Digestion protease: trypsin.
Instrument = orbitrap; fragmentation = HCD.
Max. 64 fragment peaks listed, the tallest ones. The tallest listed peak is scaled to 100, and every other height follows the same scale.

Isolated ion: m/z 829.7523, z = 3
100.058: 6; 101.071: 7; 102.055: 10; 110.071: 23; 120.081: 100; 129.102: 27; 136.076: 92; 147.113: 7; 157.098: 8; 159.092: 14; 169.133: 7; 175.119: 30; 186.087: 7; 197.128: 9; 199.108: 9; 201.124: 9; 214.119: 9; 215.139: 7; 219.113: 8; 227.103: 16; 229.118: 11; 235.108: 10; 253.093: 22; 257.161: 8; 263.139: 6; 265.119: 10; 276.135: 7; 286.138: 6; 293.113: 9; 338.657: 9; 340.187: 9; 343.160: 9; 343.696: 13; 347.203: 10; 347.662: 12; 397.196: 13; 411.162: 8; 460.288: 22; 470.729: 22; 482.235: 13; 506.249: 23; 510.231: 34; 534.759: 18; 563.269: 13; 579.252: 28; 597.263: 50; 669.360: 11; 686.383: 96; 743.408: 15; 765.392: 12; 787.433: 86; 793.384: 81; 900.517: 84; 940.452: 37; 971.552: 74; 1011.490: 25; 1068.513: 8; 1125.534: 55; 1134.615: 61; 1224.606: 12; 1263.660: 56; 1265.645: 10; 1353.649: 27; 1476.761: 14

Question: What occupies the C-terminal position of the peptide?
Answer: Residue: arginine (R).

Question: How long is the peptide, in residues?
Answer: Peptide length = 24 residues.

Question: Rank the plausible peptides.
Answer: HDTGVSPVFAGGVEYAITPEIATR
Chance of being right: 99%

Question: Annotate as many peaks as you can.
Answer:
y1	175.119
y3	347.203
y4	460.288
y6	686.383
y6 2+	343.696
y7	787.433
y8	900.517
y9	971.552
y10	1134.615
y11	1263.660
y14	1476.761
b2	253.093
b4	411.162
b5	510.231
b6	597.263
b7 2+	347.662
b8	793.384
b8 2+	397.196
b9	940.452
b9 2+	470.729
b10	1011.490
b10 2+	506.249
b11	1068.513
b11 2+	534.759
b12	1125.534
b12 2+	563.269
b13	1224.606
b14	1353.649
y6-NH3	669.360
b6-H2O	579.252
b7-H2O 2+	338.657
a5	482.235
a8	765.392
internal GV-CO	129.102
internal GV	157.098
internal PV-CO	169.133
internal AGG	186.087
internal PV	197.128
internal TP	199.108
internal VE-CO	201.124
internal GGV	214.119
internal IT	215.139
internal FA	219.113
internal PE	227.103
internal VE	229.118
internal YA	235.108
internal EY-CO	265.119
internal FAG	276.135
internal GVE	286.138
internal EY	293.113
internal PEI	340.187
internal GGVE	343.160
E immonium	102.055
H immonium	110.071
F immonium	120.081
Y immonium	136.076

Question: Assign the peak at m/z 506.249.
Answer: m/z 506.249, ion b10 2+, the first 10 residues (HDTGVSPVFA), charge 2+.

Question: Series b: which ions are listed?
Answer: b2, b4, b5, b6, b7, b8, b9, b10, b11, b12, b13 and b14.

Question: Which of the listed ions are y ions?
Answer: y1, y3, y4, y6, y7, y8, y9, y10, y11 and y14.

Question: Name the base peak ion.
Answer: m/z 120.081 is assigned as F immonium, that is, the immonium ion of phenylalanine.